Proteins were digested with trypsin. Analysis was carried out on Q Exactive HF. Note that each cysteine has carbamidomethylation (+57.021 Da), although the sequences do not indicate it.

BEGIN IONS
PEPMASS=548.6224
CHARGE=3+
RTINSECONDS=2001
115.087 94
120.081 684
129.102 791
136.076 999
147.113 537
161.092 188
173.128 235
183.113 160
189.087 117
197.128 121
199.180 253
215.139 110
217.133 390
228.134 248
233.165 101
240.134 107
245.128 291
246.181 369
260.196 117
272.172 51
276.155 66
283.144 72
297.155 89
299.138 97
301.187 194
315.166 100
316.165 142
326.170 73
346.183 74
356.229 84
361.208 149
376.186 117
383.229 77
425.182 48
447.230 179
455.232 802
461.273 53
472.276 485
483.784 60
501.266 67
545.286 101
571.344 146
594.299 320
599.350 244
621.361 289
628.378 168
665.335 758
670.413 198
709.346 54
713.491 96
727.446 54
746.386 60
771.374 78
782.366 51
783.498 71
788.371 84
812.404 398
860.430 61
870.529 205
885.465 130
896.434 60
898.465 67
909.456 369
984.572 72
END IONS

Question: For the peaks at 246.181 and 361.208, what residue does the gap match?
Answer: gap=115.027; residue=aspartate (D); residue mass=115.027

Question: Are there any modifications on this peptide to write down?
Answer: Yes. Modification entry: oxidation on M7.

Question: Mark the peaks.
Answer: 120.08 = b2-H2O++, 129.10 = y1-H2O+, 136.08 = immonium Y, 147.11 = y1+, 240.13 = b2-NH3+, 246.18 = y2+, 356.23 = b3+, 361.21 = y3+, 376.19 = int FLD, 425.18 = int NYF, 599.35 = b6+, 621.36 = y5+, 746.39 = b7+, 860.43 = b8+, 898.47 = y7+

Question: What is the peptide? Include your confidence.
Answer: KQVVSGM[+15.9949]NYFLDVK, 0.99